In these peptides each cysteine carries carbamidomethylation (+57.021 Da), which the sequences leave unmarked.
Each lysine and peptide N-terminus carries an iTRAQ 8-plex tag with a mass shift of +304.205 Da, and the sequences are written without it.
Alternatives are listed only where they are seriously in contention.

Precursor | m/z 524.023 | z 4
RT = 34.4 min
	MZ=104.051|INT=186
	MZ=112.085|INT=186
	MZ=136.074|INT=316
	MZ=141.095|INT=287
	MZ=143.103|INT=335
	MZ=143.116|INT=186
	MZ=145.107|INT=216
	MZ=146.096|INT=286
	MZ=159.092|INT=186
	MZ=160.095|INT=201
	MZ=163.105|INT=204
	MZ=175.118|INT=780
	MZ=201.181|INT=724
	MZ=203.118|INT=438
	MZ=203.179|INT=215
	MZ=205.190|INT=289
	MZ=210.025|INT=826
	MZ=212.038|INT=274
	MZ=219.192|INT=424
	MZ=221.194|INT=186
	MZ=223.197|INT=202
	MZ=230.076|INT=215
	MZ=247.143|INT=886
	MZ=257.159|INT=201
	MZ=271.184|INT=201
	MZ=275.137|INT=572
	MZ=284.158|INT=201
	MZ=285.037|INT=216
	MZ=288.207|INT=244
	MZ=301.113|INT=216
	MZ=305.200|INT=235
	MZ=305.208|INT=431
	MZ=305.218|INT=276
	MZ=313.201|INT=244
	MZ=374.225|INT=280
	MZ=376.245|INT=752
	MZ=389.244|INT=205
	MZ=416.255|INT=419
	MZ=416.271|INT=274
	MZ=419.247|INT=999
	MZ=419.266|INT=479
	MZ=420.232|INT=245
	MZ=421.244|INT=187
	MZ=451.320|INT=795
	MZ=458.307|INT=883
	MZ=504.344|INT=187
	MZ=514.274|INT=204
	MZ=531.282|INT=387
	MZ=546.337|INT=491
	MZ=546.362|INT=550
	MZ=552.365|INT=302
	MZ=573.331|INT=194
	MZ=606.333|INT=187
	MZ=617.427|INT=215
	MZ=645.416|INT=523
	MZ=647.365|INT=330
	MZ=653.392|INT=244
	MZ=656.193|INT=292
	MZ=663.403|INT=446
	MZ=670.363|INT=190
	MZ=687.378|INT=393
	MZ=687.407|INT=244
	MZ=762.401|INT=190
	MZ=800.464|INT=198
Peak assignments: 175.118 -> y(1) +R, 288.207 -> y(2) +L, 458.307 -> y(4) +GL, 573.331 -> y(5) +D, 687.378 -> y(6) +N, 800.464 -> y(7) +I, 419.247 -> b(1) +N, 647.365 -> b(3) +ID, 762.401 -> b(4) +D, 670.363 -> y(6)-NH3, 504.344 -> a(2), 301.113 -> int(DQG), 104.051 -> imm M
Ranking: {"NIDDQGMTNINDGLLR": "99%"}
Matched intensity: 22%; Cleavages seen: 9 of 15; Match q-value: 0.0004; Taxon: Felis catus; Stretches of unproven order: I2-D3, Q5-N9, G13-L14

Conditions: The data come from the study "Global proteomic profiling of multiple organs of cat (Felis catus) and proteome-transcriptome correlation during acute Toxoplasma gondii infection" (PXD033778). The sample is from Felis catus. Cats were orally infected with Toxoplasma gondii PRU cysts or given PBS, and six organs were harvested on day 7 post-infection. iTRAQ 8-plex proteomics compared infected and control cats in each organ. Sample conditions: time: 7 days post-infection. The peptides result from digestion with trypsin. Spectra from TripleTOF 5600.